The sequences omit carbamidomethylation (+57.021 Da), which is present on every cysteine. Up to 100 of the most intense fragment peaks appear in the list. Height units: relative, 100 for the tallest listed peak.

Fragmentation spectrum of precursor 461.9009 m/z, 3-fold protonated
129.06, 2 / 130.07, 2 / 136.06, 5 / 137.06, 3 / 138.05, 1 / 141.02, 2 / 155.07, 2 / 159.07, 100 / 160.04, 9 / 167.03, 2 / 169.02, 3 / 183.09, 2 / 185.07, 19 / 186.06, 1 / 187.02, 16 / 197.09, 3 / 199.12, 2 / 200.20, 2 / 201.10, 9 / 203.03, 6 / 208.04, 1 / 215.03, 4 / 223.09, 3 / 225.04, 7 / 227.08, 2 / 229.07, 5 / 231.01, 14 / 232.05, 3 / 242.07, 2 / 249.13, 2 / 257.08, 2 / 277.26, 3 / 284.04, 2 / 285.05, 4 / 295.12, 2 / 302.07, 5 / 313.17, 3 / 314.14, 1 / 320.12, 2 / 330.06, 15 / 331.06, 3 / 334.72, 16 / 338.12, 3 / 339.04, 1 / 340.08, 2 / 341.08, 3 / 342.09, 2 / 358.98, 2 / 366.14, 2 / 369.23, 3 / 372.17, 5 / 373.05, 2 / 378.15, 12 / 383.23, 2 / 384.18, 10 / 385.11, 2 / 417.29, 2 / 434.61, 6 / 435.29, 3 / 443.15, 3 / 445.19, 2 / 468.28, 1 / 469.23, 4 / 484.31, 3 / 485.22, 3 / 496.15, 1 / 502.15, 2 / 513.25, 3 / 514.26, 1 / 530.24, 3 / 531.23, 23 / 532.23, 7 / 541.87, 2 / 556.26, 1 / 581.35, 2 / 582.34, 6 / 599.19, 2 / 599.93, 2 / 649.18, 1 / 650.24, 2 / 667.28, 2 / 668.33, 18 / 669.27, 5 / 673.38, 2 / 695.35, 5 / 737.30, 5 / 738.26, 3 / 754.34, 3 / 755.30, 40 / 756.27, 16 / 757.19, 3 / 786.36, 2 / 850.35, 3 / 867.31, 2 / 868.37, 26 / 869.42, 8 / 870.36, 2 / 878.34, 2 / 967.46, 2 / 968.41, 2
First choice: SVDDVLSHFAQR(+10)
Match confidence: very strong
Modified residues: a heavy SILAC label on R12
Chemical formula: C53[13C]6H92N14[15N]4O20
Monoisotopic mass: 1382.6818 Da
Mass error: -0.7 ppm
Matched intensity: 61%
Measured neutral mass: 1382.681 Da
Stretches of unproven order: S1-V2
Assigned peaks:
159.07	a2
755.30	y6
868.37	y7
531.23	y4
185.07	y1
668.33	y5
334.72	y5^2
756.27	y6 M+1
187.02	b2
378.15	y6^2
384.18	y3
869.42	y7 M+1
532.23	y4 M+1
302.07	b3
669.27	y5 M+1
737.30	y6-18
484.31	y8^2
313.17	y2
513.25	y4-18
850.35	y7-18
169.02	b2-18
967.46	y8
295.12	y2-18
167.03	y1-18
650.24	y5-18
385.11	y3 M+1
968.41	y8 M+1

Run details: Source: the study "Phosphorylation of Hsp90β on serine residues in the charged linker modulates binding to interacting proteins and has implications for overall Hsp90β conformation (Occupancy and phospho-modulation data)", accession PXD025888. Derived from Homo sapiens. The data come from Orbitrap Fusion. Fragment m/z values are accurate only to about 0.5.